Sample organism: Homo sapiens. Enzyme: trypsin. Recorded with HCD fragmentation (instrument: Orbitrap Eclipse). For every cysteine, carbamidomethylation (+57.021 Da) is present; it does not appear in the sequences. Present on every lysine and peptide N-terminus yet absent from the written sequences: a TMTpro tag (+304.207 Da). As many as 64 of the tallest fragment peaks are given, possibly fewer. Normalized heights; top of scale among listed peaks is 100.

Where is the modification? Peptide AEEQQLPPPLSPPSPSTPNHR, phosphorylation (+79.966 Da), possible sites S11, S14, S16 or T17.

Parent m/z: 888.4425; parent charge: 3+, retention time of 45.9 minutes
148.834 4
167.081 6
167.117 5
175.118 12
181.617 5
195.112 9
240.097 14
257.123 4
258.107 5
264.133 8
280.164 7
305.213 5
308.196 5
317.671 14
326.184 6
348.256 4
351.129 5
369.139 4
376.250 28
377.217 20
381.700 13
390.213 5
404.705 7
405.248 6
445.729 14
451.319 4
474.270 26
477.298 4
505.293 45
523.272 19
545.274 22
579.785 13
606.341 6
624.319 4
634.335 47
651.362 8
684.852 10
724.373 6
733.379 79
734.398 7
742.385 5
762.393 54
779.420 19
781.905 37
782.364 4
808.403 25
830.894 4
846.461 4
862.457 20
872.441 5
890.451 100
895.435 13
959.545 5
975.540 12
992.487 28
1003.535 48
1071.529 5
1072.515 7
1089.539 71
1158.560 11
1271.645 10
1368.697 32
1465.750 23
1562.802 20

S11 is the modified position, so the peptide reads AEEQQLPPPLS[+79.9663]PPSPSTPNHR. With the modification on S11 there is a fit to y10²⁺ at 545.274, y9 at 992.487 and y10 at 1089.539; with it on S14 there is not. Localization to S11 is in line with y7 at 808.403, y9 at 992.487 and y10 at 1089.539; localization to S16 is not. The evidence from y7 at 808.403, y9 at 992.487 and y10 at 1089.539 fits S11 and not T17.

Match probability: 99%
Matched peaks:
* 167.117 = int PP-CO
* 175.118 = y1
* 195.112 = int PP
* 240.097 = int EQ-H2O
* 257.123 = int QQ
* 258.107 = int EQ
* 305.213 = tag ion
* 308.196 = int LPP
* 348.256 = a1
* 376.250 = b1
* 404.705 = y7²⁺
* 405.248 = int LPPP
* 477.298 = a2
* 505.293 = b2
* 523.272 = y4
* 545.274 = y10²⁺
* 579.785 = y11-H3PO4²⁺
* 606.341 = a3
* 624.319 = y5
* 634.335 = b3
* 684.852 = y13-H3PO4²⁺
* 733.379 = y14-H3PO4²⁺
* 734.398 = a4
* 762.393 = b4
* 781.905 = y15-H3PO4²⁺
* 782.364 = y14²⁺
* 808.403 = y7
* 830.894 = y15²⁺
* 862.457 = a5
* 872.441 = b5-H2O
* 890.451 = b5
* 895.435 = y8
* 975.540 = a6
* 992.487 = y9
* 1003.535 = b6
* 1071.529 = y10-H2O
* 1072.515 = y10-NH3
* 1089.539 = y10
* 1158.560 = y11-H3PO4
* 1271.645 = y12-H3PO4
* 1368.697 = y13-H3PO4
* 1465.750 = y14-H3PO4
* 1562.802 = y15-H3PO4